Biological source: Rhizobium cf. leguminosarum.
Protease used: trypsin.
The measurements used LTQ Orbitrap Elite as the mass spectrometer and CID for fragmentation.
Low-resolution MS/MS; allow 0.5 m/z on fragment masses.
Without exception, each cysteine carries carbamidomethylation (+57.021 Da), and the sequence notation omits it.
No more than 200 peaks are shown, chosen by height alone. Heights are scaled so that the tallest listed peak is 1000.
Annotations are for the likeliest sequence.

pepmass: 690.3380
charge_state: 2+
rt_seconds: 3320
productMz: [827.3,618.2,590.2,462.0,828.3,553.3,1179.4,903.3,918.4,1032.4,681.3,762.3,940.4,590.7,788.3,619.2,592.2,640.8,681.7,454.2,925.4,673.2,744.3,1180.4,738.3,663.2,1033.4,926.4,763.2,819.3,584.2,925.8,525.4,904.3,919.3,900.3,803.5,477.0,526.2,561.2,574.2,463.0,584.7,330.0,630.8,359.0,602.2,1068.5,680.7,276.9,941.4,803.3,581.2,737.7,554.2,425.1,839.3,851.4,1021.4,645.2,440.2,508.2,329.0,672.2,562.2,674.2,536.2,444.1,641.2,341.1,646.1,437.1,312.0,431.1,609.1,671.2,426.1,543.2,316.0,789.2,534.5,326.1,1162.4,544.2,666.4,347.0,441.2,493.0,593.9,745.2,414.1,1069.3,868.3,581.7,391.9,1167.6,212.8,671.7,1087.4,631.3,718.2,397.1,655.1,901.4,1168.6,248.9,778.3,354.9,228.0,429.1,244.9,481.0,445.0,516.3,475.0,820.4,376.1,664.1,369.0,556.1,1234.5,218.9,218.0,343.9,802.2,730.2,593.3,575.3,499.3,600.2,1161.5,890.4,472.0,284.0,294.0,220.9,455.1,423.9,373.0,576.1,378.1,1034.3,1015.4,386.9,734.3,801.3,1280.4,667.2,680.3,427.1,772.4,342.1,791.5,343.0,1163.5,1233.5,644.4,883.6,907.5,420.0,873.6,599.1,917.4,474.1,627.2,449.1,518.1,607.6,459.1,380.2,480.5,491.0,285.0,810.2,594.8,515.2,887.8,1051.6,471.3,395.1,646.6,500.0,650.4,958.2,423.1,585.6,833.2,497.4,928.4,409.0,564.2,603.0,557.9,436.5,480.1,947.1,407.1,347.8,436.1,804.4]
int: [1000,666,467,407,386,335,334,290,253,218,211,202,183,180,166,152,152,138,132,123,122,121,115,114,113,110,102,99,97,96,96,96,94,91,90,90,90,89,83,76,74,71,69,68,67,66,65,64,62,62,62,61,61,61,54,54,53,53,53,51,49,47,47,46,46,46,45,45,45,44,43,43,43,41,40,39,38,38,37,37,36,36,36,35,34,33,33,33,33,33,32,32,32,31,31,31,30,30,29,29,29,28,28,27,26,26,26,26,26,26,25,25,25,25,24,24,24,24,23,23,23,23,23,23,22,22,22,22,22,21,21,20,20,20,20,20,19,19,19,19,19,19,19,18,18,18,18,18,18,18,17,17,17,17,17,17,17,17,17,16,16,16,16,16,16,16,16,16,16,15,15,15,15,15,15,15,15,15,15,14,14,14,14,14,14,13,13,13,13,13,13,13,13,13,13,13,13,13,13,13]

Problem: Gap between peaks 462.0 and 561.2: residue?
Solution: Between the peaks lies a gap of 99.2, matching valine (V), for which the residue mass is 99.1.

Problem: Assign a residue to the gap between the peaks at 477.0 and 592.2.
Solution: Observed difference: 115.2. Matching residue: aspartate (D). Residue mass: 115.0.

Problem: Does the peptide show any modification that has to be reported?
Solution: Nope.

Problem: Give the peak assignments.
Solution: 218.0 y2, 347.0 y3, 444.1 y4-H2O, 462.0 y4, 463.0 y4 isotope, 477.0 b4, 543.2 y5-H2O, 561.2 y5, 574.2 b5-H2O, 575.3 b5-H2O isotope, 590.2 y11^2, 592.2 b5, 593.3 b5 isotope, 600.2 y6-H2O, 618.2 y6, 619.2 y6 isotope, 640.8 y12^2, 663.2 a6, 671.2 y7-H2O, 672.2 y7-NH3, 673.2 b6-H2O, 674.2 b6-H2O isotope, 681.3 precursor-H2O^2, 744.3 b7-H2O, 745.2 b7-H2O isotope, 762.3 b7, 763.2 b7 isotope, 788.3 y8, 789.2 y8 isotope, 819.3 b8, 820.4 b8 isotope, 900.3 b9-H2O, 901.4 b9-H2O isotope, 903.3 y9, 904.3 y9 isotope, 918.4 b9, 919.3 b9 isotope, 1032.4 y10, 1161.5 y11-H2O, 1179.4 y11, 1180.4 y11 isotope

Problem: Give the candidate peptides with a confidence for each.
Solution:
* VTFEDVAGVDEAK (99%)

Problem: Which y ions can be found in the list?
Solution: y2, y3, y4, y5, y6, y8, y9, y10, y11 and y12.

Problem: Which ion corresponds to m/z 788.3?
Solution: You are looking at y8 at m/z 788.3, which corresponds to the last 8 residues (VAGVDEAK), charge 1+.

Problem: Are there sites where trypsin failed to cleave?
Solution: None present.

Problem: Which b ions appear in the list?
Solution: b4, b5, b7, b8 and b9.